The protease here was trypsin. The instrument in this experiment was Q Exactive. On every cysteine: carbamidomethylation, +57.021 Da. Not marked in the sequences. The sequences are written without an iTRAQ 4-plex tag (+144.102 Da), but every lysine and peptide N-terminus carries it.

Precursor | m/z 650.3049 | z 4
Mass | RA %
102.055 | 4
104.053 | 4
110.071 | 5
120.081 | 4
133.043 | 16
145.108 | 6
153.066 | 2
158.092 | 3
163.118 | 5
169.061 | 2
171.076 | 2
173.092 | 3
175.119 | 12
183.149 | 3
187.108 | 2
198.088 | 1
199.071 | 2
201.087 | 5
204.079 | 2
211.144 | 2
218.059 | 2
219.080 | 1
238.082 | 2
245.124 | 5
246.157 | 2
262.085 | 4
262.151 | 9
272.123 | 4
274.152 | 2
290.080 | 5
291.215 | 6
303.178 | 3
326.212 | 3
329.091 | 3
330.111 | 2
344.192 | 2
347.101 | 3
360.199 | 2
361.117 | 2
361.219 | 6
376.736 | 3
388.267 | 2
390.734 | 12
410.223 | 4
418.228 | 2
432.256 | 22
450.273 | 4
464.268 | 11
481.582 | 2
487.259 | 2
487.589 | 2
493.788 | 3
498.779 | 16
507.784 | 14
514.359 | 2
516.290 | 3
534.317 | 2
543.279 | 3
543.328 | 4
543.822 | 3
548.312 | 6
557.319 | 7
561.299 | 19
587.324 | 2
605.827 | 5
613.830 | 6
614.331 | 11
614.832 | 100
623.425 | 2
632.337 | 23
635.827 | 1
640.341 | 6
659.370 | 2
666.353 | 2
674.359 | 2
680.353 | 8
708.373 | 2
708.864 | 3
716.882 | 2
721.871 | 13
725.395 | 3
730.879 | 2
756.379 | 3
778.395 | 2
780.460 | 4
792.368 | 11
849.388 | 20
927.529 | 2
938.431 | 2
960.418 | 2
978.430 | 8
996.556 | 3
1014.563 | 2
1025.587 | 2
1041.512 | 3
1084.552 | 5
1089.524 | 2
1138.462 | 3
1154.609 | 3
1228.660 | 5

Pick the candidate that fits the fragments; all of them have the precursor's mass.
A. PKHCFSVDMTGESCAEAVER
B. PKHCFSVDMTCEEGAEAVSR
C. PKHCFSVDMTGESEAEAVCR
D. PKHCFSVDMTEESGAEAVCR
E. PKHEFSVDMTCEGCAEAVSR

PKHEFSVDMTCEGCAEAVSR, labeled E. The number of matched b and y ions is 4 for A, 8 for B, 3 for C, 5 for D and 25 for E.

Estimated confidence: confident, 99%
Interpreted peaks:
y1+	175.119
y2+	262.151
y3+	361.219
y4+	432.256
y5+	561.299
y6+	632.337
y7+	792.368
y8+	849.388
y9+	978.430
y10+	1138.462
b2+	514.359
b3++	326.212
b4+	780.460
b4++	390.734
b5+	927.529
b5++	464.268
b6+	1014.563
b6++	507.784
b7++	557.319
b8+	1228.660
b8++	614.832
b8+++	410.223
b9++	680.353
b10++	730.879
b10+++	487.589
y1-NH3+	158.092
y2-NH3+	245.124
y3-NH3+	344.192
y6-H2O+	614.331
y9-H2O+	960.418
b6-H2O+	996.556
b6-H2O++	498.779
b7-H2O++	548.312
b8-H2O++	605.827
b10-H2O++	721.871
a3+	623.425
internal AE-CO	173.092
internal SV	187.108
internal AE	201.087
internal GC	218.059
internal TC	262.085
internal AEA	272.123
internal CE	290.080
internal CEG-H2O	329.091
internal CEG	347.101
internal CAE	361.117
imm E	102.055
imm M	104.053
imm H	110.071
imm F	120.081
imm C(cam)	133.043
tag ion	145.108